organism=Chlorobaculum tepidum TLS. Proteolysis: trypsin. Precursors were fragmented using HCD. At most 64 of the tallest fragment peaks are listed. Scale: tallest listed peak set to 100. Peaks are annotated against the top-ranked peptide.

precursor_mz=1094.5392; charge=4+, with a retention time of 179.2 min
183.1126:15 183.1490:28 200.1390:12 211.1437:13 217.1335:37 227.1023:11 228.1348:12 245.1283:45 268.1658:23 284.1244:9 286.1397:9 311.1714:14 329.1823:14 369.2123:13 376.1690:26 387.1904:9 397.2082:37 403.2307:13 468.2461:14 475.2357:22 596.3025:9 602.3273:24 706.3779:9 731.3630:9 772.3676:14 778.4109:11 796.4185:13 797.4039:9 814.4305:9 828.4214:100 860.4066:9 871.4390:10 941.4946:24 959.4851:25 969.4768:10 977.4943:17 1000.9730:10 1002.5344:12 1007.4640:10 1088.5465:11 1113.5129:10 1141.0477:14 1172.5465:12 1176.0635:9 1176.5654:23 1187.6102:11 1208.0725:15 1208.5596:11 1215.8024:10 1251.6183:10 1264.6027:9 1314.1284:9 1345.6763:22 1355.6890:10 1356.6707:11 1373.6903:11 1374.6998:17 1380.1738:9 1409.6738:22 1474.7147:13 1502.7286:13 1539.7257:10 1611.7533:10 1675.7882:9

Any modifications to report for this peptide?
Yes. On the peptide: oxidation on M31.

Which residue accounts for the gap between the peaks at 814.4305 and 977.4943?
The observed gap, 163.0638, agrees with the residue mass of tyrosine (Y), 163.0633.

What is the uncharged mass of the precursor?
Multiplying (m/z − 1.00728) by 4 gives a neutral mass of 4374.128 Da.

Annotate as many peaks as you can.
403.2307: y3+ | 602.3273: y5+ | 731.3630: y6+ | 828.4214: y7+ | 941.4946: y8+ | 1088.5465: y9+ | 1251.6183: y10+ | 1409.6738: y12+ | 1675.7882: y14+ | 1000.9730: y17++ | 1172.5465: y20++ | 1208.0725: y21++ | 1264.6027: y22++ | 1314.1284: y23++ | 228.1348: b2+ | 329.1823: b3+ | 814.4305: b8+ | 977.4943: b9+ | 1187.6102: b11+ | 1373.6903: b13+ | 1345.6763: y12-CH4SO+ | 1113.5129: y19-NH3++ | 1176.0635: y21-CH4SO++ | 311.1714: b3-H2O+ | 596.3025: b6-H2O+ | 796.4185: b8-H2O+ | 797.4039: b8-NH3+ | 959.4851: b9-H2O+ | 1355.6890: b13-H2O+ | 1356.6707: b13-NH3+ | 1474.7147: b27-H2O++ | 200.1390: a2+ | 183.1490: internal-PL-CO | 211.1437: internal-PL | 217.1335: internal-PF-CO | 227.1023: internal-EP | 245.1283: internal-PF | 268.1658: internal-PLG | 284.1244: internal-GEP | 286.1397: internal-IGD | 376.1690: internal-PFM | 387.1904: internal-TIGD | 397.2082: internal-PLGE | 475.2357: internal-PFMV | 1176.5654: y21-CH4SO++ M+1 | 1374.6998: b13+ M+1

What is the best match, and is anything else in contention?
QVTIGDVTYPLGEPFMVLATQNPVEHEGTYM(ox)LPEAQLDR (99%)

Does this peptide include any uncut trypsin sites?
No missed sites.

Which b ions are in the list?
b2, b3, b8, b9, b11 and b13.

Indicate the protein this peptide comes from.
Magnesium chelatase, subunit I, putative (CT0063, Q8KGA5), residues 140 to 178.